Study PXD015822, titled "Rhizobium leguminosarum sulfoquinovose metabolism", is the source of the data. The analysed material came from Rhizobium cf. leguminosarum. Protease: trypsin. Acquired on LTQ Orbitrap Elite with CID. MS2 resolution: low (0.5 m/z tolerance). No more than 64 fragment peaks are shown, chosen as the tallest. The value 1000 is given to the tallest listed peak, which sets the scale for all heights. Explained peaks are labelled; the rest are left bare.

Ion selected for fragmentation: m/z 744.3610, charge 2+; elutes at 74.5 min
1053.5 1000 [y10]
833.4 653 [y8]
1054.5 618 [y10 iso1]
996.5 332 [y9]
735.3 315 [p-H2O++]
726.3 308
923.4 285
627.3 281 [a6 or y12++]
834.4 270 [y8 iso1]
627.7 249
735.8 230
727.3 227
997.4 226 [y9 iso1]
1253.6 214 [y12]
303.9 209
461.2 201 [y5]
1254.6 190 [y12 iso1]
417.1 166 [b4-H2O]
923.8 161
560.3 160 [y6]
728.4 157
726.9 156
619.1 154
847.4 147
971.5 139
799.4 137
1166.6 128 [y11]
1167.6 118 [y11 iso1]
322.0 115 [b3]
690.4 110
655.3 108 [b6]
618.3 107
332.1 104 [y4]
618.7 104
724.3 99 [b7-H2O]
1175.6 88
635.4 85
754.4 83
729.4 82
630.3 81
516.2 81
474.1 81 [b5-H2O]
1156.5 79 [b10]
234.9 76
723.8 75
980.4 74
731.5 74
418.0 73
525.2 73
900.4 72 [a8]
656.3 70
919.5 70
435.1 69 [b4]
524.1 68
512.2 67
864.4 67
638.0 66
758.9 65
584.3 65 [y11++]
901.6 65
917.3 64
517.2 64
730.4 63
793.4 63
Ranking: {"SFSIGYSWVEGGAK": "confident"}
Error: -1.2 ppm
Share of listed intensity explained: 55%
Bonds covered: 8 of 13
Order not shown by the fragments: S1-F2, S7-W8, G11-K14